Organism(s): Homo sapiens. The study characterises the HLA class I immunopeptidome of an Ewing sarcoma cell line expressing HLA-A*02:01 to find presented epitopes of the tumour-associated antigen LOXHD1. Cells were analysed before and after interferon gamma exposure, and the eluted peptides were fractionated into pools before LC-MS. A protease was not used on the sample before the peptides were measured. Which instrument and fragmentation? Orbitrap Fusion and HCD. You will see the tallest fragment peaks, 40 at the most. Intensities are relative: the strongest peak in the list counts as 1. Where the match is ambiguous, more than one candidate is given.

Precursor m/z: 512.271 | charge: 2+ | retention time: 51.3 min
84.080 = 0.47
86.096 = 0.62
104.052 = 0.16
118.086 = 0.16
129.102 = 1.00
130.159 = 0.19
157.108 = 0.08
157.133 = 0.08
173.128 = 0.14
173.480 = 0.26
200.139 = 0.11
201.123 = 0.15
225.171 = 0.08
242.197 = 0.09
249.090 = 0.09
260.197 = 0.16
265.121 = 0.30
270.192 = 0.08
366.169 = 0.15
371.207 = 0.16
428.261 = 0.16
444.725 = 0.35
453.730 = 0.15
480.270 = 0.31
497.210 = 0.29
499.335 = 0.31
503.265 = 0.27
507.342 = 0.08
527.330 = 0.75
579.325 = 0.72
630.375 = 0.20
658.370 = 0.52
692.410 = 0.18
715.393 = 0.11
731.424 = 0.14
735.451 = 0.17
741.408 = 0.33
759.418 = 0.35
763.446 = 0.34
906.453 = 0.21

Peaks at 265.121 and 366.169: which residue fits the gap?
With a residue mass of 101.048, threonine (T) matches the gap of 101.048.

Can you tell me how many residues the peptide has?
9 residues long.

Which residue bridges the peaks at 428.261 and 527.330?
A difference of 99.069 is observed; it matches valine (V), residue mass 99.068.

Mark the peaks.
m/z 118.086: y1+
m/z 265.121: y2+
m/z 366.169: y3+
m/z 497.210: y4+
m/z 428.261: b4+
m/z 527.330: b5+
m/z 658.370: b6+
m/z 759.418: b7+
m/z 906.453: b8+
m/z 453.730: b8++
m/z 201.123: y2-CH4SO+
m/z 741.408: b7-H2O+
m/z 371.207: b7-H2O++
m/z 444.725: b8-H2O++
m/z 499.335: a5+
m/z 630.375: a6+
m/z 731.424: a7+
m/z 480.270: precursor-CH4SO++
m/z 503.265: precursor-H2O++
m/z 249.090: internal TM[Oxidation]
m/z 86.096: immonium L/I
m/z 104.052: immonium M

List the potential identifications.
RTIGVMTM[Oxidation]V
Certainty: very high

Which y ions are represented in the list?
y1, y2, y3 and y4.

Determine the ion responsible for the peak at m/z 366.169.
Peak m/z 366.169 -> y3+: the last 3 residues (TMV), charge 1+.

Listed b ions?
b4, b5, b6, b7 and b8.